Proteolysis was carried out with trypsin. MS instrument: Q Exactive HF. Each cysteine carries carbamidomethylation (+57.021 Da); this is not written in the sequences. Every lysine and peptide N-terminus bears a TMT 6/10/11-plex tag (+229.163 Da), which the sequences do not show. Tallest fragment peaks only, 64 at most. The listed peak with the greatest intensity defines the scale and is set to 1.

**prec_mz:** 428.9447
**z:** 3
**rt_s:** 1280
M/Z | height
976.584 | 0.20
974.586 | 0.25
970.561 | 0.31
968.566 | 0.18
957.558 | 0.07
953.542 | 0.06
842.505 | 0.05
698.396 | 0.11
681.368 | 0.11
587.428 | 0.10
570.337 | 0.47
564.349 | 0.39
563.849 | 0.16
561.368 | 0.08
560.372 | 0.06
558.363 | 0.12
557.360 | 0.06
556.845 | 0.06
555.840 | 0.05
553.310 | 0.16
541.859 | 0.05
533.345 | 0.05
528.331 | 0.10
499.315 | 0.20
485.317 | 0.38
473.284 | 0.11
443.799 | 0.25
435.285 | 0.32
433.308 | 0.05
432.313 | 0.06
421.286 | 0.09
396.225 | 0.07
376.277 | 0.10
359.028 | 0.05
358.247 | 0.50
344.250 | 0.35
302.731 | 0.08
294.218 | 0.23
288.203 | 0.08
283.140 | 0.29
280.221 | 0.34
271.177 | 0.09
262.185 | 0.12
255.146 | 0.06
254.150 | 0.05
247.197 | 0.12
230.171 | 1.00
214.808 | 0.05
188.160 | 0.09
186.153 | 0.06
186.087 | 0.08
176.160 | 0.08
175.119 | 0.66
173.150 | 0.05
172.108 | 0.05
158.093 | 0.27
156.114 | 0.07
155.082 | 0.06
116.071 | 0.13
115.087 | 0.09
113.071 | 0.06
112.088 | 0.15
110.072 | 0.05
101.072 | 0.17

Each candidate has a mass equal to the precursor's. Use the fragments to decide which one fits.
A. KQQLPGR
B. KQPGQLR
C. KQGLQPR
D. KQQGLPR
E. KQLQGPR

Answer: B (KQPGQLR). Ion types: b and y; matched: 6 for A, 10 for B, 6 for C, 6 for D and 6 for E.

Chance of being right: 99%
Peak assignments:
y1	175.119
y2	288.203
y4	473.284
y5	570.337
y6	698.396
b1	587.428
b1²⁺	294.218
b2²⁺	358.247
b4²⁺	435.285
b5²⁺	499.315
y1-NH3	158.093
y2-NH3	271.177
y5-NH3	553.310
y6-NH3	681.368
QPG internal	283.140
PGQL internal	396.225
imm. Q	101.072
imm. R-NH3	112.088
intact tag	230.171